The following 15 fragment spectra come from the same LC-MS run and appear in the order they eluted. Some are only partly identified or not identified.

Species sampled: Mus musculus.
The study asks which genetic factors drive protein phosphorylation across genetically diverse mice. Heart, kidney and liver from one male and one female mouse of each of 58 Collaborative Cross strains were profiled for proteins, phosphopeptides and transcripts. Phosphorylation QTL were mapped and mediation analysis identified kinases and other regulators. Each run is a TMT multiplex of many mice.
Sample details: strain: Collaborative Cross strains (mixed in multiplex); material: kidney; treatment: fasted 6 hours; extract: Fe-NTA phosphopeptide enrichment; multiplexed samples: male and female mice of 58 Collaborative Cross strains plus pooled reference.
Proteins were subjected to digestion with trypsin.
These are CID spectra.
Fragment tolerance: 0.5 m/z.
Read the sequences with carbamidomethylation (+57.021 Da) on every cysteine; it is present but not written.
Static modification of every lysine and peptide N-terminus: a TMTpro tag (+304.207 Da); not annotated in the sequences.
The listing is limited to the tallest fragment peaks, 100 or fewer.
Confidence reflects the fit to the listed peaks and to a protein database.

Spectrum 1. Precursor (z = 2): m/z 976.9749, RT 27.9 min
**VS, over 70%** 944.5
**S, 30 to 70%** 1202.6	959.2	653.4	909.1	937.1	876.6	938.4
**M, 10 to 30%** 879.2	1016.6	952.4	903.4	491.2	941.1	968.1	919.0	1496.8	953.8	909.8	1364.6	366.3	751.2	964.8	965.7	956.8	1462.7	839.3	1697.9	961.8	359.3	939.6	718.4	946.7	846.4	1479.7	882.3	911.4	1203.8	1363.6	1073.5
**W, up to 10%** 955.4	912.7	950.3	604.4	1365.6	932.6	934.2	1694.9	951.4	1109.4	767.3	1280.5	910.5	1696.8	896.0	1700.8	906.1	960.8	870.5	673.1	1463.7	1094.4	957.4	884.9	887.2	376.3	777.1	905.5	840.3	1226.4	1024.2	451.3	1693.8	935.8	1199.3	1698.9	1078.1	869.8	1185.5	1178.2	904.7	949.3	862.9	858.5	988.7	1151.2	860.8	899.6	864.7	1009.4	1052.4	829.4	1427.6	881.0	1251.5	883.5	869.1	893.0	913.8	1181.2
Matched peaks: b9 = 1202.6 | y6-H3PO4 = 653.4 | b7 = 1016.6 | y9-H3PO4 = 952.4 | b6 = 903.4 | b2 = 491.2 | prec-H2O++ = 968.1 | b12-H3PO4 = 1496.8 | y13-H3PO4 = 1364.6 | y6 = 751.2 | y13 = 1462.7 | y8-H3PO4 = 839.3 | y3 = 359.3 | b4 = 718.4 | b5 = 846.4 | y14-H3PO4 = 1479.7 | b9 M+1 = 1203.8 | b8 = 1073.5 | b3 = 604.4 | y13-H3PO4 M+1 = 1365.6 | y13 M+1 = 1463.7 | b1 = 376.3 | y8-H3PO4 M+1 = 840.3 | b9-NH3 = 1185.5 | y10-H3PO4 = 1009.4 | b5-NH3 = 829.4 | b11 = 1427.6 | y12-H3PO4 = 1251.5
Hits: {"ADLNQGIGEPQS[+79.9663]PSR": "98%"}

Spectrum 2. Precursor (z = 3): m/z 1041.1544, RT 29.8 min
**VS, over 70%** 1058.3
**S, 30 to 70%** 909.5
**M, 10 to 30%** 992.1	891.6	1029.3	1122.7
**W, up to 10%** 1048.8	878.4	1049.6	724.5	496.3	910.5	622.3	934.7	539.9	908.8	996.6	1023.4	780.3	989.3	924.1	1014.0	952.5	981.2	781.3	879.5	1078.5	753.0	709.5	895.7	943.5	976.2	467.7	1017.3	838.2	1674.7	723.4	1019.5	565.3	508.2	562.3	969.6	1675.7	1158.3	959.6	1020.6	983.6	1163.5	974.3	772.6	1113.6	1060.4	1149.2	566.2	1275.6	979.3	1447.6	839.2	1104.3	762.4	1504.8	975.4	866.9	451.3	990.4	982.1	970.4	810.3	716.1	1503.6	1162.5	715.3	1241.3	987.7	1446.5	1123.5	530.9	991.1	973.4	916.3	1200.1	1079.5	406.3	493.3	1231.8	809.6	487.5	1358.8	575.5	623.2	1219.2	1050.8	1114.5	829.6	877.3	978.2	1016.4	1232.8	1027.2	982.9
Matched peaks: y26++ = 1058.3 | b6-H3PO4 = 909.5 | y27++ or b26-H3PO4++ = 1122.7 | y26-H2O++ = 1048.8 | b5 = 878.4 | y9++ = 496.3 | b6-H3PO4 M+1 = 910.5 | y4 = 622.3 | y10++ = 539.9 | y22++ = 924.1 | y23++ = 952.5 | y24++ = 981.2 | b5 M+1 = 879.5 | y10 = 1078.5 | y16++ = 753.0 | b4-H3PO4 = 709.5 | y21++ = 895.7 | y8++ = 467.7 | b17 = 1674.7 | y5 = 723.4 | y3 = 565.3 | y2 = 508.2 | b3-H3PO4 = 562.3 | y28++ = 1158.3 | y10 M+1 = 1079.5 | y4 M+1 = 623.2
Hits: {"TSS[+79.9663]FAEPGGGGGGGGGGPGGSASGPGGTGGGK": "80%", "TS[+79.9663]SFAEPGGGGGGGGGGPGGSASGPGGTGGGK": "20%"}

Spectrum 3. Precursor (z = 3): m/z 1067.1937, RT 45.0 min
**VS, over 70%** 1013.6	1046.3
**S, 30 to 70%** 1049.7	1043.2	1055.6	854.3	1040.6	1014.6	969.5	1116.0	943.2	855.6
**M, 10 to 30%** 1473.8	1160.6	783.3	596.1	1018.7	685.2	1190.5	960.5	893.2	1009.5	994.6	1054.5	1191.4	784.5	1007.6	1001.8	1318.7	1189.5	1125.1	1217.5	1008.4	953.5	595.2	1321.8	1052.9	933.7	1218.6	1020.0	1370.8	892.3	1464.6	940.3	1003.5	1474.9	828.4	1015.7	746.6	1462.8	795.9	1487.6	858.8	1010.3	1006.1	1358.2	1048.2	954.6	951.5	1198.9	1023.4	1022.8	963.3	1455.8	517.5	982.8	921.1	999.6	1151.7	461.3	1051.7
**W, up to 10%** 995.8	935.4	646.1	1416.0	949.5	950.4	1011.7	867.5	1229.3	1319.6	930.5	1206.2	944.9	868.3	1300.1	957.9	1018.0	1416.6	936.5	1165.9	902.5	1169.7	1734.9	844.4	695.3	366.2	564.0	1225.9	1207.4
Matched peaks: y7 = 854.3 | b6 = 1040.6 | b15-H3PO4++ = 943.2 | b5-H2O = 855.6 | y6 = 783.3 | y9 = 1054.5 | y11 = 1318.7 | y10 = 1217.5 | y8 = 953.5 | y23++ = 1321.8 | y10 M+1 = 1218.6 | y8 M+1 = 954.6 | b1 = 461.3 | y5 = 646.1 | y15++ = 867.5 | y11 M+1 = 1319.6 | b8-H3PO4++ = 564.0
Hits: {"RPLTTS[+79.9663]PSLEGTQETYTVAHEENVR": "65%", "RPLTTSPS[+79.9663]LEGTQETYTVAHEENVR": "20%", "RPLT[+79.9663]TSPSLEGTQETYTVAHEENVR": "5%", "RPLTT[+79.9663]SPSLEGTQETYTVAHEENVR": "5%"}

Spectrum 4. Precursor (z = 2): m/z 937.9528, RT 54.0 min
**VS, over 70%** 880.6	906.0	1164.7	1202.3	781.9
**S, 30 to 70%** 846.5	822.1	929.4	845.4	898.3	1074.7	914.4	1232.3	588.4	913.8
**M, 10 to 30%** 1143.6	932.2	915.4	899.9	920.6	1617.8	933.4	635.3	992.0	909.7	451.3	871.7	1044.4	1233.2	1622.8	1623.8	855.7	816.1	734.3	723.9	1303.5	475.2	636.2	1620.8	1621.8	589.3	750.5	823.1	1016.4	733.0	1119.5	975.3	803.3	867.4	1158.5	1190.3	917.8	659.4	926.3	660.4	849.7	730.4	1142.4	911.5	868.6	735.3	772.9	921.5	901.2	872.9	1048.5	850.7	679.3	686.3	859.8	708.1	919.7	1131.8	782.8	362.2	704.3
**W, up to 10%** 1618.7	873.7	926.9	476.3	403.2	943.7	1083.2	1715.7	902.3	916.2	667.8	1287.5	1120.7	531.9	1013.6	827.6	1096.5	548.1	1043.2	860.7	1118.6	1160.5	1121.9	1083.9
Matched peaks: b6 = 845.4 | b3 = 588.4 | y6 = 635.3 | y8++ = 451.3 | y7 = 734.3 | b2 = 475.2 | y8-H3PO4 = 803.3 | b4 = 659.4 | b5 = 730.4 | y8 = 901.2 | b1 = 362.2 | y12 = 1287.5 | b6-H2O = 827.6 | y11-H3PO4 = 1118.6
Hits: {"GILAADES[+79.9663]VGTMGNR": "80%", "GILAADESVGT[+79.9663]MGNR": "10%"}

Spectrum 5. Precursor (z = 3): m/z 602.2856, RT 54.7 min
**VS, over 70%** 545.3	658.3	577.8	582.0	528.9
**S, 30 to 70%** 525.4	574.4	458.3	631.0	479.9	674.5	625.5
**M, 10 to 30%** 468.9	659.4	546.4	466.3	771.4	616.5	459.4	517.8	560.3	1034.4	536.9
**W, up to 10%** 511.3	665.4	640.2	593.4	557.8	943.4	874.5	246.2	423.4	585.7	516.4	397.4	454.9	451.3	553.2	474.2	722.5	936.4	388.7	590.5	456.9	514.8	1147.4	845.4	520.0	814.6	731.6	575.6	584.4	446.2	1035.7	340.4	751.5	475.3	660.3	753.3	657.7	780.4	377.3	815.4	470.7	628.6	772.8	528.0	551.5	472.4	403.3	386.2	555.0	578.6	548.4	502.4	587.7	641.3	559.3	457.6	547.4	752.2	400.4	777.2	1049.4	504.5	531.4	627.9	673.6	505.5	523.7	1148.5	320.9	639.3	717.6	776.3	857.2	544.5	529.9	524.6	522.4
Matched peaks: y5 = 545.3 | y6 = 658.3 | b8-H3PO4++ = 582.0 | b7-H3PO4++ = 525.4 | b7++ or b3-H3PO4 = 574.4 | y4 = 458.3 | b8++ = 631.0 | b9++ = 674.5 | b9-H3PO4++ = 625.5 | b6-H3PO4++ = 468.9 | y6 M+1 = 659.4 | y5 M+1 = 546.4 | y8++ = 466.3 | y7 = 771.4 | y4 M+1 = 459.4 | b6++ = 517.8 | b6 = 1034.4 | b9-H2O++ = 665.4 | b5 = 874.5 | y2 = 246.2 | b7 = 1147.4 | y7++ = 386.2 | b7 M+1 = 1148.5
Hits: {"SLS[+79.9663]SDCILSPDAR": "50%", "SLSS[+79.9663]DCILSPDAR": "30%", "S[+79.9663]LSSDCILSPDAR": "20%"}

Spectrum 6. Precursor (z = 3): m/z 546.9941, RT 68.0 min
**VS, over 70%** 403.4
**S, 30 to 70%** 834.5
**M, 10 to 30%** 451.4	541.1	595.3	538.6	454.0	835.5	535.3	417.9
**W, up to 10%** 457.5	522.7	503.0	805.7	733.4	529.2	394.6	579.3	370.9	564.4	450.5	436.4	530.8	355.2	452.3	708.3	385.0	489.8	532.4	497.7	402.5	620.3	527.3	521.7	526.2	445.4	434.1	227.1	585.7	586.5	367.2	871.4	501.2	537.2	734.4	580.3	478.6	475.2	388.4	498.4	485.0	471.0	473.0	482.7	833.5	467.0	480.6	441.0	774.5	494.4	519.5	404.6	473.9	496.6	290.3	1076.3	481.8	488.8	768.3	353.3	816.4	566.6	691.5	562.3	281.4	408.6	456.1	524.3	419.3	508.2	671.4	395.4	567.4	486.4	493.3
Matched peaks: y4++ = 403.4 | b5 = 834.5 | y1 = 451.4 | prec-H2O+++ = 541.1 | b8++ = 595.3 | y5++ = 454.0 | b5 M+1 = 835.5 | b5++ = 417.9 | b6-H2O++ = 457.5 | b4 = 733.4 | y2 = 579.3 | b7++ = 530.8 | b1 = 452.3 | y3 = 708.3 | b3 = 620.3 | b7-H2O++ = 521.7 | b4 M+1 = 734.4 | y2 M+1 = 580.3
Hits: {"FPALTPEQK": "99%"}

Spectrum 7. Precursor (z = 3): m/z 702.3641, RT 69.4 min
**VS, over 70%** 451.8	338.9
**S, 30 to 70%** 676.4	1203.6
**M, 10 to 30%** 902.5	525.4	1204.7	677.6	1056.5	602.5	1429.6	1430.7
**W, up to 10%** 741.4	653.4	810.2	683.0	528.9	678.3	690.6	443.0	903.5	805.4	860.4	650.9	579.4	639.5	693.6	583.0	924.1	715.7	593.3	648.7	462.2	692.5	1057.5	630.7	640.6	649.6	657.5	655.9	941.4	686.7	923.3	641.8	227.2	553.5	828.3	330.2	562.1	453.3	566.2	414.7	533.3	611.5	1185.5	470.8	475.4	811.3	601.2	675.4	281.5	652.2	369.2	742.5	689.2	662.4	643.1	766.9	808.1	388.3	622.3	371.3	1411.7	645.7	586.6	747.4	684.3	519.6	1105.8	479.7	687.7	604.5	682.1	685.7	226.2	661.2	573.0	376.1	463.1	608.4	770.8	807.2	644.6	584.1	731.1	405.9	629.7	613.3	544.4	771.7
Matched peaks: y5++ = 451.8 | y3++ = 338.9 | y3 = 676.4 | b8 = 1203.6 | y5 = 902.5 | y6++ = 525.4 | b8 M+1 = 1204.7 | b7 = 1056.5 | b8++ = 602.5 | b10 = 1429.6 | b10 M+1 = 1430.7 | b4 = 741.4 | b5-H2O = 810.2 | y9++ = 683.0 | b7++ = 528.9 | y5 M+1 = 903.5 | y4 = 805.4 | b9++ = 650.9 | y2 = 579.4 | y8++ = 639.5 | y7++ = 583.0 | b7 M+1 = 1057.5 | b6 = 941.4 | b9-H2O++ = 641.8 | b8-H2O = 1185.5 | b5-H2O M+1 = 811.3 | b4 M+1 = 742.5 | y11++ = 766.9 | b10-H2O = 1411.7
Hits: {"TS[+79.9663]PASLDFPEPQK": "95%"}

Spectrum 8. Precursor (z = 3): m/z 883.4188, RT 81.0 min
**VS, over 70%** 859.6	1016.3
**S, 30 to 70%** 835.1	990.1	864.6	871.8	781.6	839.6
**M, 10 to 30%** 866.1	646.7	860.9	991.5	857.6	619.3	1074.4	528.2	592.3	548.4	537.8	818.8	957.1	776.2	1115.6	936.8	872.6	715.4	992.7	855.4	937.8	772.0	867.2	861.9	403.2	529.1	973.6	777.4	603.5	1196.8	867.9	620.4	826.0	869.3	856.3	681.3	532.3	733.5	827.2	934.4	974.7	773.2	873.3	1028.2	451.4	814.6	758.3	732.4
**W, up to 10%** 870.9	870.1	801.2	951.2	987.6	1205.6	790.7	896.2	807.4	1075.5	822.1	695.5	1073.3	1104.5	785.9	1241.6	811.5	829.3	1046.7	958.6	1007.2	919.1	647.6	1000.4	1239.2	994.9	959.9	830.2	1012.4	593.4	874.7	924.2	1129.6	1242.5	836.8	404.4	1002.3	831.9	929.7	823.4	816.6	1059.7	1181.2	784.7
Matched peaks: y9 = 990.1 | y16-H3PO4++ = 839.6 | y5 = 619.3 | b19-H3PO4++ = 1074.4 | b3 = 592.3 | b5 = 776.2 | y17++ = 936.8 | b6-H2O = 855.4 | y3 = 403.2 | y5 M+1 = 620.4 | y4 = 532.3 | b6 = 873.3 | b5-H2O = 758.3 | y6 = 732.4 | b3 M+1 = 593.4
Hits: {"SAEPSPTVMSS[+79.9663]SLGSNLSELDR": "35%", "SAEPSPTVMS[+79.9663]SSLGSNLSELDR": "25%", "SAEPSPTVMSSS[+79.9663]LGSNLSELDR": "20%", "SAEPSPTVMSSSLGS[+79.9663]NLSELDR": "5%"}

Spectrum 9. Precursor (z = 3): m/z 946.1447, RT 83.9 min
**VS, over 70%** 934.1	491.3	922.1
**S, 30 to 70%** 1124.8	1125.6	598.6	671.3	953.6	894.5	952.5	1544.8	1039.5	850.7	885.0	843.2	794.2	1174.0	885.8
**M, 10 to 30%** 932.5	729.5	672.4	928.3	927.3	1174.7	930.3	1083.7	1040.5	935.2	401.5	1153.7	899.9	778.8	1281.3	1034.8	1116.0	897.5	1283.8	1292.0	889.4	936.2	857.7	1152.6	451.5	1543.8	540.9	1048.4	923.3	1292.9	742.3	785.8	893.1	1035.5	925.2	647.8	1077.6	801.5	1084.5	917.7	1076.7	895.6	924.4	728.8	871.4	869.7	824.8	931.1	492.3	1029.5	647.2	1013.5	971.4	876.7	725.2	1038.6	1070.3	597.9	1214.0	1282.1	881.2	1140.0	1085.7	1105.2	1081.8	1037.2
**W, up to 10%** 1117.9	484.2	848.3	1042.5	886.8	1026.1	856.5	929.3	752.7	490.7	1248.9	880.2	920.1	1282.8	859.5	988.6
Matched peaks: b14-H2O++ = 934.1 | b2 = 491.3 | y21-H3PO4++ = 1124.8 | b9-H3PO4++ = 598.6 | y6 = 671.3 | y9 = 952.5 | y10 = 1039.5 | b13-H3PO4++ = 850.7 | b12++ = 843.2 | b12-H3PO4++ = 794.2 | y21++ = 1174.0 | y6 M+1 = 672.4 | b17++ = 1083.7 | y10 M+1 = 1040.5 | b5++ = 401.5 | b17-H3PO4++ = 1034.8 | y11 = 1152.6 | y14 = 1543.8 | b8-H3PO4++ = 540.9 | b7-NH3 or b16++ = 1048.4 | y7 = 742.3 | b5 = 801.5 | b2 M+1 = 492.3 | b7-H3PO4++ = 484.2 | b22-H3PO4++ = 1282.8
Hits: {"ADGPRPS[+79.9663]LDYVELSPLAPSSPQR": "99%"}

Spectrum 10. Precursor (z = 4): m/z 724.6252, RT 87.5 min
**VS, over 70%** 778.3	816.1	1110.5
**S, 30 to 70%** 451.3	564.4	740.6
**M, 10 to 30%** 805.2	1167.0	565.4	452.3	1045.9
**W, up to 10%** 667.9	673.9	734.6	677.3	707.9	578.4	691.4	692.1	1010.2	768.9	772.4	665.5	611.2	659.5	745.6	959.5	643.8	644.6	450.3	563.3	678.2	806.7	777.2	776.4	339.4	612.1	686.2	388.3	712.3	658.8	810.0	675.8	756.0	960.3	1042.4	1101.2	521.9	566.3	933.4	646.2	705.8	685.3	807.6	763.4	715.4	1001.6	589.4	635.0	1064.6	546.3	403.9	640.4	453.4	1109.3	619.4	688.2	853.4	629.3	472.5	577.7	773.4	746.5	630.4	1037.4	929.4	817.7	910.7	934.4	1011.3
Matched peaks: b18++ = 1110.5 | y1 = 451.3 | y2 = 564.4 | b19++ = 1167.0 | y2 M+1 = 565.4 | y1 M+1 = 452.3 | b17++ = 1045.9 | y3 = 677.3 | b16++ = 1010.2 | y3-H2O = 659.5 | b15++ = 959.5 | y3 M+1 = 678.2 | y4 = 806.7 | b11++ = 776.4 | y3++ = 339.4 | b10++ = 712.3 | y4 M+1 = 807.6
Hits: {"GSTS[+79.9663]PDLLMHQGPPDTAEIIK": "50%", "GS[+79.9663]TSPDLLMHQGPPDTAEIIK": "35%", "GST[+79.9663]SPDLLMHQGPPDTAEIIK": "15%"}

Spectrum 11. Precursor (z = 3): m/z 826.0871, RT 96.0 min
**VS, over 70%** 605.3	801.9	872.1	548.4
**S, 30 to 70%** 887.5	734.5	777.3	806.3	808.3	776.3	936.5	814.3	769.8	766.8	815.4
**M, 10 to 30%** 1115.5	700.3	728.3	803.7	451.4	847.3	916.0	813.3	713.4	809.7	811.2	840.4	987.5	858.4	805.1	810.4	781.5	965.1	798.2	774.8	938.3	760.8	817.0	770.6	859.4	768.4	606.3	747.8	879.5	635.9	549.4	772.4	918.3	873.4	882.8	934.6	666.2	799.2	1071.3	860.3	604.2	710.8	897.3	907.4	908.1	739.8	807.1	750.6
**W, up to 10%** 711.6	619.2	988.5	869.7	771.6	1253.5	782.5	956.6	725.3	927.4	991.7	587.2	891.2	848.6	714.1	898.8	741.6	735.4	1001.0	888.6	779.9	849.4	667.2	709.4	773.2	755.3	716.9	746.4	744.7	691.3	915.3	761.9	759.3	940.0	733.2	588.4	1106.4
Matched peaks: y3 = 605.3 | b13++ = 872.1 | y2 = 548.4 | b14-H3PO4++ = 887.5 | y4 = 734.5 | b12-H2O++ = 806.3 | b14++ = 936.5 | y11++ = 769.8 | b12-H3PO4++ = 766.8 | b4 = 700.3 | y1 = 451.4 | b15-H3PO4++ = 916.0 | b6 = 938.3 | y3 M+1 = 606.3 | b10-H3PO4++ = 635.9 | y2 M+1 = 549.4 | b9 = 1253.5 | y4 M+1 = 735.4 | b11-H3PO4++ = 709.4
Hits: {"GPQIS[+79.9663]APSMDFNLEGPK": "70%", "GPQISAPS[+79.9663]MDFNLEGPK": "30%"}

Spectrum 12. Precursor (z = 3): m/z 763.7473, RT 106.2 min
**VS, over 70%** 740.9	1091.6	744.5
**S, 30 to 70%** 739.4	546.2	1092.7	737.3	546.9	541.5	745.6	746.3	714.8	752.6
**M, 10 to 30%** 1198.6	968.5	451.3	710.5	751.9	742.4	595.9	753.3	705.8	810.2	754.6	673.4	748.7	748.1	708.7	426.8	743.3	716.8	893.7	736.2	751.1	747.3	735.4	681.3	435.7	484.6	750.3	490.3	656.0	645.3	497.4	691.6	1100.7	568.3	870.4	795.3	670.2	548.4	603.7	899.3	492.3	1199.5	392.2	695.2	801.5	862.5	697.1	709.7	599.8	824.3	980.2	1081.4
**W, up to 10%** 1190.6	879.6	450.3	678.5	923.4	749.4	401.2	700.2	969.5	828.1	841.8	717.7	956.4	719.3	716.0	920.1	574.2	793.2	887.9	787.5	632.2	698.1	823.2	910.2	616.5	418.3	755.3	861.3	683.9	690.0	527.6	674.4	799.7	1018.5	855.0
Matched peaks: b11++ = 740.9 | y10 = 1091.6 | y10++ = 546.2 | y10 M+1 = 1092.7 | b8 = 1198.6 | b6-H2O = 968.5 | y11++ = 595.9 | y7 = 810.2 | b4-H3PO4 = 673.4 | y6 = 681.3 | b8-H3PO4 = 1100.7 | y5 = 568.3 | b5 = 899.3 | b8 M+1 = 1199.5 | b5-H3PO4 = 801.5 | y11 = 1190.6 | y8 = 923.4 | b6-H2O M+1 = 969.5 | b1 = 418.3 | b10++ = 683.9 | b4-H3PO4 M+1 = 674.4
Hits: {"IS[+79.9663]SVQSIVPALEIANAHR": "60%", "ISS[+79.9663]VQSIVPALEIANAHR": "35%"}

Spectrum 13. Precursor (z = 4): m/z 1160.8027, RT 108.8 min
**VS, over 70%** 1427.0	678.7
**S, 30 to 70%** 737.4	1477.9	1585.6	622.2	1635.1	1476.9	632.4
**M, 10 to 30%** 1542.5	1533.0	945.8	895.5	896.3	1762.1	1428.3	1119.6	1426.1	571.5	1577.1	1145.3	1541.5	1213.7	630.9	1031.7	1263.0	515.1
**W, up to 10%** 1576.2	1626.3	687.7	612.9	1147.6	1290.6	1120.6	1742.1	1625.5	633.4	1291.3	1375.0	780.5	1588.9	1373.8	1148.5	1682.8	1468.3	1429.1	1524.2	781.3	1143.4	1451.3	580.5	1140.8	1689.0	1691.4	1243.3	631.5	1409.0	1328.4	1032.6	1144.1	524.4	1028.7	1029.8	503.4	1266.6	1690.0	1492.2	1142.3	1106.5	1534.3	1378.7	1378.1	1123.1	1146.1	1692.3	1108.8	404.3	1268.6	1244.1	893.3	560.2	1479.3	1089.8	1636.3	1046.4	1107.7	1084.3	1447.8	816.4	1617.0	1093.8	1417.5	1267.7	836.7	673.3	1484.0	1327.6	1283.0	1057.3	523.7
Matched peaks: y29-H3PO4++ = 1585.6 | y26++ = 1476.9 | b3 = 632.4 | y10 = 1119.6 | y25++ = 1426.1 | y27++ = 1541.5 | b9++ = 630.9 | y18++ = 1031.7 | y22++ = 1263.0 | b10++ = 687.7 | b21++ = 1290.6 | y10 M+1 = 1120.6 | y29-H2O++ = 1625.5 | b3 M+1 = 633.4 | b13 = 1689.0 | b7-H2O = 1028.7 | b2 = 503.4 | y11 = 1266.6 | b13 M+1 = 1690.0 | y27-H3PO4++ = 1492.2 | b1 = 404.3 | b5 = 816.4 | y11 M+1 = 1267.7
Hits: {"VVEPSETLTIVSETPTEVHPEPS[+79.9663]PSTMDFPESSTTDVQR": "55%", "VVEPSETLTIVSETPTEVHPEPSPS[+79.9663]TMDFPESSTTDVQR": "20%", "VVEPSETLTIVSETPTEVHPEPSPST[+79.9663]MDFPESSTTDVQR": "15%"}

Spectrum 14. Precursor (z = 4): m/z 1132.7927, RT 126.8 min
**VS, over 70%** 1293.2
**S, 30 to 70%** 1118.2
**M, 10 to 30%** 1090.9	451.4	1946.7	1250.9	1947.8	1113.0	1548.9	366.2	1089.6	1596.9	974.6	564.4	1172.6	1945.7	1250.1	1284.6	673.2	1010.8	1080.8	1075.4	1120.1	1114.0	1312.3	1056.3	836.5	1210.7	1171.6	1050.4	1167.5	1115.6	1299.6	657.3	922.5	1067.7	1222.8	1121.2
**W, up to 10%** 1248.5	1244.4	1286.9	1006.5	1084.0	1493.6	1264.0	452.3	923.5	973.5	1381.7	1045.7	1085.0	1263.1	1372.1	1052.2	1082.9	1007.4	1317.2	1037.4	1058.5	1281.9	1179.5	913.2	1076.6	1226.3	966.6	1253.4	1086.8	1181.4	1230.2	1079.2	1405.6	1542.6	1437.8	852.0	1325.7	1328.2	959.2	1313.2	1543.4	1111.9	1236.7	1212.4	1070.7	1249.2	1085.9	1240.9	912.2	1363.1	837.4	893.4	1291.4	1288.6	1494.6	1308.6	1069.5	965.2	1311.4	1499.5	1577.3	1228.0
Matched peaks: y1 = 451.4 | y2 = 564.4 | b13 = 1945.7 | b18-H2O++ = 1250.1 | y13++ = 836.5 | y18++ = 1171.6 | b6 or b15++ = 1050.4 | b5 = 922.5 | y1 M+1 = 452.3 | b7 = 1179.5 | b9 = 1437.8 | b8 = 1308.6
Hits: {"TFQQIQEEEDDDYPGSYS[+79.9663]PQDPSAGPLLTEELIK": "60%", "TFQQIQEEEDDDYPGS[+79.9663]YSPQDPSAGPLLTEELIK": "15%", "TFQQIQEEEDDDYPGSY[+79.9663]SPQDPSAGPLLTEELIK": "10%"}

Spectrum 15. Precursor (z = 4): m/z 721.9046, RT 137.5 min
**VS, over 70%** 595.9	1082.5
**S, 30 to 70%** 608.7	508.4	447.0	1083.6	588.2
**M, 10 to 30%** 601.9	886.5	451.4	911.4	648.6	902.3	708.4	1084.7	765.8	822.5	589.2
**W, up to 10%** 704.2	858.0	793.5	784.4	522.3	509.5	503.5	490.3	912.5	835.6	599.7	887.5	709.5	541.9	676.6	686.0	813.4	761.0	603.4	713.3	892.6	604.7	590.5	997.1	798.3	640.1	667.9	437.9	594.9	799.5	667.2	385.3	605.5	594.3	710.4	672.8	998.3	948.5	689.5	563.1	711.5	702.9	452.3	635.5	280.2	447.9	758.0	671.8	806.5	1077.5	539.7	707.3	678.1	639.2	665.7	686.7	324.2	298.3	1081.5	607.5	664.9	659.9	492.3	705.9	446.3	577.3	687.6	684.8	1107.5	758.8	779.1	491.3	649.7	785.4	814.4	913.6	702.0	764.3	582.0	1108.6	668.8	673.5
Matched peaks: b7 = 1082.5 | y9++ = 608.7 | y2 = 508.4 | y6++ = 447.0 | b7 M+1 = 1083.6 | b5 = 886.5 | y1 = 451.4 | y14++ = 902.3 | y4 = 708.4 | y2 M+1 = 509.5 | b5 M+1 = 887.5 | y4 M+1 = 709.5 | y6 = 892.6 | y1 M+1 = 452.3
Hits: {"EEPPEPVPS[+79.9663]PIIPILPSISGK": "99%"}